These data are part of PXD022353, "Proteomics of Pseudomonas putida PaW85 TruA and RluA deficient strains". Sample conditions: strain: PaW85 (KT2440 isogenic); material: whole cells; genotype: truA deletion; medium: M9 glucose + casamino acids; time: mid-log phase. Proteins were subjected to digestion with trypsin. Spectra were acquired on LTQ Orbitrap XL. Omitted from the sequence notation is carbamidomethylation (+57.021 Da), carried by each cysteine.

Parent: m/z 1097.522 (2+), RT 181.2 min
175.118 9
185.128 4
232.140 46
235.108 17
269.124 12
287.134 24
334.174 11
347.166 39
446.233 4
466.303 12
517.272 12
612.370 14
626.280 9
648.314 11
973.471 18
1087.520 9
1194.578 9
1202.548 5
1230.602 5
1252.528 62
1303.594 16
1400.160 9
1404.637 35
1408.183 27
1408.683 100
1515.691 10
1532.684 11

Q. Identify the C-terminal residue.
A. Arginine (R)

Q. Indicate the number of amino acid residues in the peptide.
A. Length: 21 residues.

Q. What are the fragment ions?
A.
y1: 175.118
y2: 232.140
y3: 347.166
y4: 446.233
y5: 517.272
y6: 648.314
y9: 973.471
y10: 1087.520
y11: 1202.548
y12: 1303.594
y13: 1404.637
y14: 1532.684
b2: 235.108
b3: 334.174
y14-NH3: 1515.691

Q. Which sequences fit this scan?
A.
  SFVAGSLQTTDNPLDMAVN(deam)GR | confident, 99%

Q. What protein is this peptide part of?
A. Flagellar basal-body rod protein FlgG (flgG, Q88ER8), residues 80 to 100.